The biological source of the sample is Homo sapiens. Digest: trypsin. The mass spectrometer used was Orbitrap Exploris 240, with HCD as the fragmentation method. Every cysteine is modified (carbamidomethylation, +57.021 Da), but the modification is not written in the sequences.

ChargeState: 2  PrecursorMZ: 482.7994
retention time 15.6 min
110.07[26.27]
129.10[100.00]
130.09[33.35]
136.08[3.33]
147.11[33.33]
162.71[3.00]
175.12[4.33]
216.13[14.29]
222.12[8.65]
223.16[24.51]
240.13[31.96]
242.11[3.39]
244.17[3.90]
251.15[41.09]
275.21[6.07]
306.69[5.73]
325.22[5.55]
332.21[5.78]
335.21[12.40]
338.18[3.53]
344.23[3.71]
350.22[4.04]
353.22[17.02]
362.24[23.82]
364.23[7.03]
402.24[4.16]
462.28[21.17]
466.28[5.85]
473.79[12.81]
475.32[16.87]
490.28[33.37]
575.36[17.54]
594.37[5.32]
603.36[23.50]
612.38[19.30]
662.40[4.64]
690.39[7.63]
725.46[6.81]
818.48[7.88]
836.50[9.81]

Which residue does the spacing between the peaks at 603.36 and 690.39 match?
They sit 87.03 apart, and that matches serine (S) (residue mass 87.03).

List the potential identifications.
{"[Gln->pyro-Glu]-QKIHISKK": 0.99}

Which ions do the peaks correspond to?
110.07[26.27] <immonium H>
129.10[100.00] <y1-H2O>
130.09[33.35] <y1-NH3>
136.08[3.33] <n/a>
147.11[33.33] <y1>
162.71[3.00] <n/a>
175.12[4.33] <n/a>
216.13[14.29] <int(SK)>
222.12[8.65] <b2-H2O>
223.16[24.51] <int(IH-CO)>
240.13[31.96] <b2>
242.11[3.39] <n/a>
244.17[3.90] <n/a>
251.15[41.09] <int(IH)>
275.21[6.07] <y2>
306.69[5.73] <y5++>
325.22[5.55] <a3>
332.21[5.78] <n/a>
335.21[12.40] <b3-H2O>
338.18[3.53] <int(HIS)>
344.23[3.71] <y3-H2O>
350.22[4.04] <n/a>
353.22[17.02] <b3>
362.24[23.82] <y3>
364.23[7.03] <int(IHI)>
402.24[4.16] <n/a>
462.28[21.17] <a4>
466.28[5.85] <int(HISK)>
473.79[12.81] <p-H2O++>
475.32[16.87] <y4>
490.28[33.37] <b4>
575.36[17.54] <a5>
594.37[5.32] <y5-H2O>
603.36[23.50] <b5>
612.38[19.30] <y5>
662.40[4.64] <a6>
690.39[7.63] <b6>
725.46[6.81] <y6>
818.48[7.88] <b7>
836.50[9.81] <n/a>